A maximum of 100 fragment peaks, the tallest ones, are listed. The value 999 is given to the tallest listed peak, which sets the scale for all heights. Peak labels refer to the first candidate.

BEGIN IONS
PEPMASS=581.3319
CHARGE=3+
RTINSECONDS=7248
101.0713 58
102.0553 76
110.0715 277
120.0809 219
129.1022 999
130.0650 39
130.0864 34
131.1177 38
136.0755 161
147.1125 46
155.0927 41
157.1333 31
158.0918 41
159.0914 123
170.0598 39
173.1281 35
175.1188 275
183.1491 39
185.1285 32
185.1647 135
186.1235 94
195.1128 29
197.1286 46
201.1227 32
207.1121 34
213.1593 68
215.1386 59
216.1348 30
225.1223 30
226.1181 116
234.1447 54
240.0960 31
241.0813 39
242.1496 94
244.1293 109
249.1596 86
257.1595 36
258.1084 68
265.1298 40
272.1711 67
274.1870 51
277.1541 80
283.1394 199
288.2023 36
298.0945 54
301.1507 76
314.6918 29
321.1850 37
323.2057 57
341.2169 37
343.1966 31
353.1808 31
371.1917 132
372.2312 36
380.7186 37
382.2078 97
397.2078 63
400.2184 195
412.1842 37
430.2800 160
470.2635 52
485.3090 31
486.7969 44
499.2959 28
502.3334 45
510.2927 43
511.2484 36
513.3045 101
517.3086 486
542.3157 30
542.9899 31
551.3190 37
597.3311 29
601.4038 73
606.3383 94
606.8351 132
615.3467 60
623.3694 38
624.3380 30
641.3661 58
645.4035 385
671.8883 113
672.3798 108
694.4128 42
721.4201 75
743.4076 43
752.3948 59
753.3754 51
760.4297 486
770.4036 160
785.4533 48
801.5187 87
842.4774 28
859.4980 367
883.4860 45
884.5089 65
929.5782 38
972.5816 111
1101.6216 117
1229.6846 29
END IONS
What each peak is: 175.1188 y1 | 274.1870 y2 | 430.2800 y4 | 517.3086 y5 | 645.4035 y6 | 323.2057 y6 2+ | 760.4297 y7 | 380.7186 y7 2+ | 859.4980 y8 | 972.5816 y9 | 486.7969 y9 2+ | 1101.6216 y10 | 551.3190 y10 2+ | 1229.6846 y11 | 615.3467 y11 2+ | 671.8883 y12 2+ | 721.4201 y13 2+ | 542.9899 y15 3+ | 301.1507 b3 | 400.2184 b4 | 513.3045 b5 | 641.3661 b6 | 321.1850 b6 2+ | 770.4036 b7 | 883.4860 b8 | 158.0918 y1-NH3 | 499.2959 y5-H2O | 314.6918 y6-NH3 2+ | 743.4076 y7-NH3 | 842.4774 y8-NH3 | 542.3157 y10-H2O 2+ | 606.3383 y11-H2O 2+ | 606.8351 y11-NH3 2+ | 283.1394 b3-H2O | 382.2078 b4-H2O | 624.3380 b6-NH3 | 752.3948 b7-H2O | 753.3754 b7-NH3 | 485.3090 a5 | 185.1647 internal-VI-CO | 186.1235 internal-GK | 213.1593 internal-VI | 216.1348 internal-KS | 240.0960 internal-QE-H2O | 242.1496 internal-IQ | 244.1293 internal-DK | 258.1084 internal-QE | 341.2169 internal-VIQ | 343.1966 internal-VDK | 353.1808 internal-IQE-H2O | 371.1917 internal-IQE | 470.2635 internal-VIQE | 101.0713 immonium Q | 102.0553 immonium E
Candidates:
1. N(deam)GKVIQEIVDKSGVVR - 0.99
Chemical formula: C75H132N22O25
Monoisotopic mass: 1740.9734 Da
Explained intensity: 59%
Cleavages seen: 13 of 15
Measured neutral mass: 1740.974 Da

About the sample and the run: The sample originates from Homo sapiens. Experimental condition: material: primary fibroblasts; treatment: untreated control; extract: nuclear protein fraction; method: LC-MS/MS Q Exactive, data-dependent, label-free. For digestion, trypsin was used. Fragmentation was carried out by HCD.